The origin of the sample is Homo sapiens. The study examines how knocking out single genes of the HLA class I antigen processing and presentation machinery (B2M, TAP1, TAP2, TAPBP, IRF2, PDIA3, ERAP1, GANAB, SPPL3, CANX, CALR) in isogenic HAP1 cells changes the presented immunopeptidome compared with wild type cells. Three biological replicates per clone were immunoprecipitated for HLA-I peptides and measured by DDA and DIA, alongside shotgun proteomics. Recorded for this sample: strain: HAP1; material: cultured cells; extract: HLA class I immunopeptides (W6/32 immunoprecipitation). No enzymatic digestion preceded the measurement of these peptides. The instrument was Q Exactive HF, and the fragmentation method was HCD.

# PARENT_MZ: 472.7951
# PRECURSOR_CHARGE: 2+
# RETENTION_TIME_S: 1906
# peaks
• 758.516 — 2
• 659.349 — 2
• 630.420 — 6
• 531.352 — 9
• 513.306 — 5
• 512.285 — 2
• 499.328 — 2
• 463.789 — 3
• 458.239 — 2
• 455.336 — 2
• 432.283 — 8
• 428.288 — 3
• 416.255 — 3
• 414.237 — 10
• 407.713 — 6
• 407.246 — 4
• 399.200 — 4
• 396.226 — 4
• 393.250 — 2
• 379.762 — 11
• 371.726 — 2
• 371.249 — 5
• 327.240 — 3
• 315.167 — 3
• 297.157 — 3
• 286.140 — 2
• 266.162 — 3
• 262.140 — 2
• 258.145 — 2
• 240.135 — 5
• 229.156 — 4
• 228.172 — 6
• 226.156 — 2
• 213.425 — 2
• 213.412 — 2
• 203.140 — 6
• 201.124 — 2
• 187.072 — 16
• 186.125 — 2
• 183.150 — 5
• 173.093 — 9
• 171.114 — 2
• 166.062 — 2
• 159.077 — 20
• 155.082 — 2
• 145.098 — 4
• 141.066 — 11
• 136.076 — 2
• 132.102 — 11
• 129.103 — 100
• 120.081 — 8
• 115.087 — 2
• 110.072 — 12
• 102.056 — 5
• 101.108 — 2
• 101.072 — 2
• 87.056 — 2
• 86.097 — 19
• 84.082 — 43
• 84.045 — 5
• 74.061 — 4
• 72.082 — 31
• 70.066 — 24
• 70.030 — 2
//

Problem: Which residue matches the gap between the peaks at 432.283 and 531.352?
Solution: Here the gap is 99.069, a match for valine (V) with its residue mass of 99.068.

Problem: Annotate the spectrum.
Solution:
| m/z | ion |
|---|---|
| 132.102 | y1 |
| 203.140 | y2 |
| 432.283 | y4 |
| 531.352 | y5 |
| 630.420 | y6 |
| 758.516 | y7 |
| 379.762 | y7++ |
| 187.072 | b2 |
| 315.167 | b3 |
| 414.237 | b4 |
| 513.306 | b5 |
| 371.726 | b7++ |
| 407.246 | b8++ |
| 371.249 | y7-NH3++ |
| 297.157 | b3-H2O |
| 396.226 | b4-H2O |
| 159.077 | a2 |
| 463.789 | precursor-H2O++ |
| 327.240 | int(KVV) |
| 428.288 | int(VVKT) |
| 455.336 | int(KVVK) |
| 72.082 | Imm-V |
| 74.061 | Imm-T |
| 84.045 | Imm-E-H2O |
| 84.082 | Imm-K-NH3 |
| 86.097 | Imm-L/I |
| 101.108 | Imm-K |
| 102.056 | Imm-E |

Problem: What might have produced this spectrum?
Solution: GEKVVKTAL, probability 99%

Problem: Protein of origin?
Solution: Peroxisomal multifunctional enzyme type 2 (HSD17B4, P51659), residues 79 to 87.

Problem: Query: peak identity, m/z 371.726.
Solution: m/z 371.726 corresponds to b7++, i.e. the first 7 residues (GEKVVKT), charge 2+.